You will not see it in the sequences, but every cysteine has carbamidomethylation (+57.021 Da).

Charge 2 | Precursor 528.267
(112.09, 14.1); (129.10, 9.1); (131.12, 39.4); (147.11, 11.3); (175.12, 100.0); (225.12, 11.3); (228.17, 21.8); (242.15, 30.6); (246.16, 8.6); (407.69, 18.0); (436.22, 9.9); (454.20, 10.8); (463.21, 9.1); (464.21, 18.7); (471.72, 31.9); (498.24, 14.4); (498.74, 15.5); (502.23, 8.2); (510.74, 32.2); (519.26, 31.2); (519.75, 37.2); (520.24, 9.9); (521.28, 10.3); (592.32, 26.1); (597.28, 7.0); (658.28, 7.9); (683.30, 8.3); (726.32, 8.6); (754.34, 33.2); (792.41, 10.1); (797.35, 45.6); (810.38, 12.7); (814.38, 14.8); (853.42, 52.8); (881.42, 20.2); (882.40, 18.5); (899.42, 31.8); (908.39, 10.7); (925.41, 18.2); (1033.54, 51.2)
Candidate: LQAEAFQAR with a sodium ion in place of a proton (+21.982 Da) (unlocalised)
Est. probability: 90%
Protein: Apolipoprotein E (APOE, P02649) | Position in protein: 270-278 | Taxon: Homo sapiens | Observed mass: 1054.519 Da
Peak annotations: [(175.12, "y1"), (246.16, "y2"), (521.28, "y4"), (592.32, "y5"), (814.38, "y7"), (407.69, "y7²⁺"), (471.72, "y8²⁺"), (242.15, "b2"), (464.21, "b4"), (810.38, "b7"), (881.42, "b8"), (726.32, "y6-NH3"), (797.35, "y7-NH3"), (925.41, "y8-NH3"), (463.21, "y8-NH3²⁺"), (225.12, "b2-NH3"), (436.22, "a4"), (853.42, "a8"), (519.26, "precursor-H2O²⁺"), (519.75, "precursor-NH3²⁺"), (112.09, "imm. R-NH3")]

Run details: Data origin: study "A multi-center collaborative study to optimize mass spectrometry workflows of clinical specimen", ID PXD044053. Taxonomy: Homo sapiens. Digestion enzyme: trypsin. Precursors were fragmented using HCD.